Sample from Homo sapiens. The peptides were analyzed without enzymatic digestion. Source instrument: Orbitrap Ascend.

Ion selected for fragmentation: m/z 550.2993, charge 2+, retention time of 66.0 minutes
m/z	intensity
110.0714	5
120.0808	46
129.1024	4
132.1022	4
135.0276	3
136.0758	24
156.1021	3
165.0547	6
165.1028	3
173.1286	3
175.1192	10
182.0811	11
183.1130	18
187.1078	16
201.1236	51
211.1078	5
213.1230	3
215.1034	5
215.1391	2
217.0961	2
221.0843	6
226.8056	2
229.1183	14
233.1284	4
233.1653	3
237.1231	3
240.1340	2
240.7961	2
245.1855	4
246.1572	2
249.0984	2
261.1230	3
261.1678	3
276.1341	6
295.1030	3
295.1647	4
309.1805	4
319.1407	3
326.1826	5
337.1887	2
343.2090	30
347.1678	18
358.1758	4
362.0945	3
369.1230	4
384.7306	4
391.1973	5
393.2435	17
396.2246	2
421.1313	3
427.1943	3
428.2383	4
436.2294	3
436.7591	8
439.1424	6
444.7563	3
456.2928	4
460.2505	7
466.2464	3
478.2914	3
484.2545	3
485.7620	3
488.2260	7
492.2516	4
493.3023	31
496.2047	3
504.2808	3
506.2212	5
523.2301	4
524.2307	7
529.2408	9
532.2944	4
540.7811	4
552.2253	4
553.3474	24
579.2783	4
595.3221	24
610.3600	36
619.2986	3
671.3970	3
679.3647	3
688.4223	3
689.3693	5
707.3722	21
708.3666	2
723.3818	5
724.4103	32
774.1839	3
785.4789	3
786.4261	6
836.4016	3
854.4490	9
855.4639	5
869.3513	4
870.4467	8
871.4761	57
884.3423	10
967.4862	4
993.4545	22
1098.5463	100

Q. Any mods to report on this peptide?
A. No modification to report.

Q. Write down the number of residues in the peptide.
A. Residues: 10.

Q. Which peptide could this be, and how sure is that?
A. EVFNGPLPRA 99%

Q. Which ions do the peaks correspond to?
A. 120.08 immonium F | 201.12 a2+ | 211.11 b2-H2O+ | 229.12 b2+ | 246.16 y2+ | 319.14 int(FNG) | 326.18 y3-NH3+ | 343.21 y3+ | 358.18 b3-H2O+ | 456.29 y4+ | 529.24 b5-H2O+ | 553.35 y5+ | 610.36 y6+ | 707.37 y7-NH3+ | 724.41 y7+ | 854.45 b8+ | 871.48 y8+

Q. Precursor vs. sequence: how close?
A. A theoretical m/z of 550.2984 puts the error at +1.7 ppm.